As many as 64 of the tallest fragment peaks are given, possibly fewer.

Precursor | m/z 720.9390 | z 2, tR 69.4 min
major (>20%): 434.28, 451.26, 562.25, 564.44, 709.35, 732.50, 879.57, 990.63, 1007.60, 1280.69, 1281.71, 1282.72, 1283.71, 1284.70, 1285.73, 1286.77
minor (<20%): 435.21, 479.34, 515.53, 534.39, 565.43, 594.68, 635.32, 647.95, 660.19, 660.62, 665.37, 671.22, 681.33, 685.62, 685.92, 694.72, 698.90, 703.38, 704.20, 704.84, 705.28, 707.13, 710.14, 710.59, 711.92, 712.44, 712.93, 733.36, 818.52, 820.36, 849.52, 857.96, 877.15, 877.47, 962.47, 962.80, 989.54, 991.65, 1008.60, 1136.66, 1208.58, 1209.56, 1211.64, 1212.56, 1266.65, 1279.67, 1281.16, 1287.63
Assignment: [TMTpro]-EQFPALK[TMTpro], near certain, 99%
Formula: C55[13C]14H111N11[15N]4O17
Precursor error: +0.1 ppm
Matched intensity: 49%
Cleavages seen: 6 of 6
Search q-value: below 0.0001
Source protein: N-formylglutamate deformylase (KY5_4140, A0A291QC61)
Protein positions: 250-256
Order taken from the database: none
Assignments:
* 434.28 = b1
* 435.21 = b1 13C
* 451.26 = y1
* 534.39 = a2
* 562.25 = b2
* 564.44 = y2
* 565.43 = y2 13C
* 635.32 = y3
* 681.33 = a3
* 709.35 = b3
* 711.92 = precursor-H2O 2+
* 732.50 = y4
* 733.36 = y4 13C
* 849.52 = a5
* 877.47 = b5
* 879.57 = y5
* 990.63 = b6
* 991.65 = b6 13C
* 1007.60 = y6
* 1008.60 = y6 13C

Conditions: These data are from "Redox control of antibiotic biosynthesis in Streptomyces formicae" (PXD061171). Species of origin: Streptomyces formicae. Experimental condition: material: whole-cell biomass; medium: SFM agar; time: 5 days growth. The proteins had been digested by trypsin. Recorded with CID fragmentation (instrument: Orbitrap Eclipse). The fragment scans are low resolution (about ±0.5 m/z).